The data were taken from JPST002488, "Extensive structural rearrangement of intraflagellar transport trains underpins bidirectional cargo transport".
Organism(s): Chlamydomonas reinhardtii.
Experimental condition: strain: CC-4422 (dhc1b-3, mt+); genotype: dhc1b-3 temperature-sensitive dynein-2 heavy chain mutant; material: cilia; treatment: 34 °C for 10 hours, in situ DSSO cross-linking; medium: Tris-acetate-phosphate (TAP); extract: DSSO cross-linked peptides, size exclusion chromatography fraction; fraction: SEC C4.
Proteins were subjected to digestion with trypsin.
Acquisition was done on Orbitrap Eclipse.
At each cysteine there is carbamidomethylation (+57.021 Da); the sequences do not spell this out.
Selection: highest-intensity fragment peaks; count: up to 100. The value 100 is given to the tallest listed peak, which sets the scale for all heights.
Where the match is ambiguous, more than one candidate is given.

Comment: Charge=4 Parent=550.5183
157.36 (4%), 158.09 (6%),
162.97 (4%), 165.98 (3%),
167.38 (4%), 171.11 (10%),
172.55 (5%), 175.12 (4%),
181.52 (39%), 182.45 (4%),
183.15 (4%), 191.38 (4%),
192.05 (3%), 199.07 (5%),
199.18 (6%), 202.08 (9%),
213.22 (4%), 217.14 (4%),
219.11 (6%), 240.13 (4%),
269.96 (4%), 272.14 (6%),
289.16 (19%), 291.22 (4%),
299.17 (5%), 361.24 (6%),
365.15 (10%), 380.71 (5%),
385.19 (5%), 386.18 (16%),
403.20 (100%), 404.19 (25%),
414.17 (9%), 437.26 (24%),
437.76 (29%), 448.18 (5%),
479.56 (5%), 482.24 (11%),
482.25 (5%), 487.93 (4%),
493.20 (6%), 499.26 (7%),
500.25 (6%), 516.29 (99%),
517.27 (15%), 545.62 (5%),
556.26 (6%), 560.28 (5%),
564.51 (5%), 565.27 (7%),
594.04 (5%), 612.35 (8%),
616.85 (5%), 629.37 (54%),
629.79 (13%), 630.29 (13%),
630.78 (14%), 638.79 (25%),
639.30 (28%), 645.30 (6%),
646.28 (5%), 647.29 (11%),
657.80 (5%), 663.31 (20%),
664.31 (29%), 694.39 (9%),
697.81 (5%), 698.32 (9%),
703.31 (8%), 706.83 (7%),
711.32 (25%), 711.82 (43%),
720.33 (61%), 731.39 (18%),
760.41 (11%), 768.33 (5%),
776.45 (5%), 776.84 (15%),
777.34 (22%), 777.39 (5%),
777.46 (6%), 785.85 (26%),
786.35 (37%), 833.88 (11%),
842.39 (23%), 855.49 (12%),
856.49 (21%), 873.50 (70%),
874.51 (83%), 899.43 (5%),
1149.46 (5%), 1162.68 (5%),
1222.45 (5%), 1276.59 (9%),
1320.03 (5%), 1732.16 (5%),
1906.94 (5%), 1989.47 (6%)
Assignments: [(175.12, "y1"), (289.16, "y3"), (403.20, "y4"), (516.29, "y5"), (629.37, "y6"), (760.41, "y7"), (380.71, "y7++"), (1276.59, "b11"), (638.79, "b11++"), (720.33, "b12++"), (785.85, "b13++"), (842.39, "b14++"), (158.09, "y1-NH3"), (386.18, "y4-NH3"), (499.26, "y5-NH3"), (612.35, "y6-NH3"), (240.13, "b2-NH3"), (565.27, "b10-H2O++"), (629.79, "b11-H2O++"), (630.29, "b11-NH3++"), (711.32, "b12-H2O++"), (776.84, "b13-H2O++"), (777.34, "b13-NH3++"), (833.88, "b14-NH3++"), (219.11, "internal AF"), (630.78, "b11-NH3++ iso1"), (639.30, "b11++ iso1"), (786.35, "b13++ iso1")]
Best match: QKDKEGQDAFEYMLLNGGR
Estimated probability: 90%
PTMs: none
Mass error: +0.7 ppm
Share of listed intensity explained: 47%
Bonds covered: 7 of 18
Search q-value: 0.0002
Protein match: Uncharacterized protein (CHLRE_09g407250v5, A8J7T3)
Protein's organism: Chlamydomonas reinhardtii
Another precursor seems to contribute: GIQSNYLPTNTVTLK (3+, m/z 550.30): b2 171.11, b3 299.17, y3 361.24, b5 500.25, b6 663.31, y7 776.45, y8 873.50